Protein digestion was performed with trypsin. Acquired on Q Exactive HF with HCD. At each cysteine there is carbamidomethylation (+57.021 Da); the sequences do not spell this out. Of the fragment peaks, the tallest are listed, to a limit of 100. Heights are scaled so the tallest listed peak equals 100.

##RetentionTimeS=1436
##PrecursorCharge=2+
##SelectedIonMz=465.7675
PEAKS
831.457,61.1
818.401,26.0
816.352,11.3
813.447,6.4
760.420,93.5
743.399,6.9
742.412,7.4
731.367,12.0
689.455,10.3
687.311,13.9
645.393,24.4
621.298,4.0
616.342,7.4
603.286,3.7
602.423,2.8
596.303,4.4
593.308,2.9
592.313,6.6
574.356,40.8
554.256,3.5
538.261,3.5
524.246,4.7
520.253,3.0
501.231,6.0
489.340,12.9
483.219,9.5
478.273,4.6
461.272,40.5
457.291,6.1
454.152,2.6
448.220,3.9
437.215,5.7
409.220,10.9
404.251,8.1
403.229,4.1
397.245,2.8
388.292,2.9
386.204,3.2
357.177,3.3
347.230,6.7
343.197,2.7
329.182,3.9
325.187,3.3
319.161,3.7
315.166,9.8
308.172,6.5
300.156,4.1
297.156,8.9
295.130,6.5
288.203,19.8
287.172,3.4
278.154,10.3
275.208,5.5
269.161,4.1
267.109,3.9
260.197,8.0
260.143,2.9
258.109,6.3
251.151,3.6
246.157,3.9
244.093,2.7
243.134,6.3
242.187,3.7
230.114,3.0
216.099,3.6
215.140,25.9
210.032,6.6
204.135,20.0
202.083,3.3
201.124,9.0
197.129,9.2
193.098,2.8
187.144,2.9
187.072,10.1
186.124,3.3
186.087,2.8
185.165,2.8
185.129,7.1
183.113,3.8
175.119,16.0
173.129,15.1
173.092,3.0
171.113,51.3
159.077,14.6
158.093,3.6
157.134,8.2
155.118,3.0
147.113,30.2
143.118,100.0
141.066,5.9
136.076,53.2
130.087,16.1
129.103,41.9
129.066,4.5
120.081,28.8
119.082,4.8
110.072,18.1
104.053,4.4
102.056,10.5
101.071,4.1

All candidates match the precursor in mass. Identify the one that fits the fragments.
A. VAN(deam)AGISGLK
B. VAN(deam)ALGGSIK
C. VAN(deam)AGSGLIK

Answer: B
Number of matched b and y ions: 9 for A, 11 for B and 9 for C.

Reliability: 99%
Marked peaks:
a2	143.118
y8	760.420
y9	831.457
b2	171.113
y1-18	129.103
y6	574.356
y5	461.272
y1	147.113
y7	645.393
y1-17	130.087
int SI-28	173.129
int AN(deam)-28	159.077
int AN(deam)	187.072
int LGGS	315.166
int SI	201.124
int AL-28	157.134
y4	404.251
y2	260.197
y8-18	742.412
int AL	185.129
y8-17	743.399
y3	347.230
y9-18	813.447
int AN(deam)A	258.109
int N(deam)AL	300.156
a4	329.182
int SI-18	183.113
y2-18	242.187
int GGS	202.083
b4	357.177